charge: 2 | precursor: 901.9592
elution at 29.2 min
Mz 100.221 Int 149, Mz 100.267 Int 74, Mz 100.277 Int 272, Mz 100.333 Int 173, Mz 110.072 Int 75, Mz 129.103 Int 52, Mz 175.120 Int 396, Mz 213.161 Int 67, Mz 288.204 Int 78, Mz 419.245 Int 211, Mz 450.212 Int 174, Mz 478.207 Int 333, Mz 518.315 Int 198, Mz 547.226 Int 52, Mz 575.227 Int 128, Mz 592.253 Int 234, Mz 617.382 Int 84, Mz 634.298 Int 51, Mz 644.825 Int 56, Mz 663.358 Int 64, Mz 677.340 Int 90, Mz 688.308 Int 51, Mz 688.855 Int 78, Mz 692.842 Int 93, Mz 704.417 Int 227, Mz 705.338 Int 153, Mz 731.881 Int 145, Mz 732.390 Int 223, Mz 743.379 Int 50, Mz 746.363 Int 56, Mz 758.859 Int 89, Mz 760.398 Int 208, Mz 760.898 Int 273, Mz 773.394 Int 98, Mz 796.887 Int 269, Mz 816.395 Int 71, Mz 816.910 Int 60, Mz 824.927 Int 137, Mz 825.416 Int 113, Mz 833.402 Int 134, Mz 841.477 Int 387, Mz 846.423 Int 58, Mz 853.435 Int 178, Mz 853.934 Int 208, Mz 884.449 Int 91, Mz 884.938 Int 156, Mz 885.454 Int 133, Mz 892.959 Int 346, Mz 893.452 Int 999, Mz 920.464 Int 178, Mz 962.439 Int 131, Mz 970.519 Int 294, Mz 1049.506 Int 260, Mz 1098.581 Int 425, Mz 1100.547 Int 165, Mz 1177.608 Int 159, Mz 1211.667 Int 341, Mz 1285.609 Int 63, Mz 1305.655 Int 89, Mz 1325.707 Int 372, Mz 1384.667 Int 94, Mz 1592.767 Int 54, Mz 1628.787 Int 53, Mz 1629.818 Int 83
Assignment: PGEGHNLQEHSVVMIR
Assignment confidence: 99%
Modifications: none; Molecular formula: C76H123N25O24S; Backbone bonds with an ion: 15 of 15; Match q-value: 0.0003; Protein: Small ribosomal subunit protein uS12 (rpsL, A0A4P6HSS4); Protein positions: 68-83; Precursor neutral mass: 1801.904 Da; Termini: one end was not made by the enzyme; Stretches of unproven order: none
Assigned peaks:
893.452  precursor-NH3++
1098.581  y9
175.120  y1
841.477  y7
1325.707  y11
892.959  precursor-H2O++
1211.667  y10
478.207  b5
970.519  y8
760.898  y13++ iso1
592.253  b6
704.417  y6
419.245  y3
853.934  y15++ iso1
760.398  y13++
518.315  y4
853.435  y15++
450.212  a5
705.338  b7
731.881  y12++
824.927  y14++
833.402  b8
962.439  b9
575.227  b6-NH3
1384.667  b13
692.842  b13++
677.340  a7
617.382  y5
288.204  y2
110.072  Imm-H
663.358  y11++
1285.609  b12
1628.787  b15
688.308  b7-NH3
634.298  b12-H2O++

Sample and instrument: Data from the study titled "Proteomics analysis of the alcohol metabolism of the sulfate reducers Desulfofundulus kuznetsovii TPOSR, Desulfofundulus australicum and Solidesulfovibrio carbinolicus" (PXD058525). Sample details: material: cells; genotype: wild type; treatment: electron donor: ethanol; dose: 20 mM; medium: sulfate basal medium with cobalt and vitamin B12; time: mid-exponential phase. The sample was digested using trypsin. Acquisition: HCD on Orbitrap Exploris 480.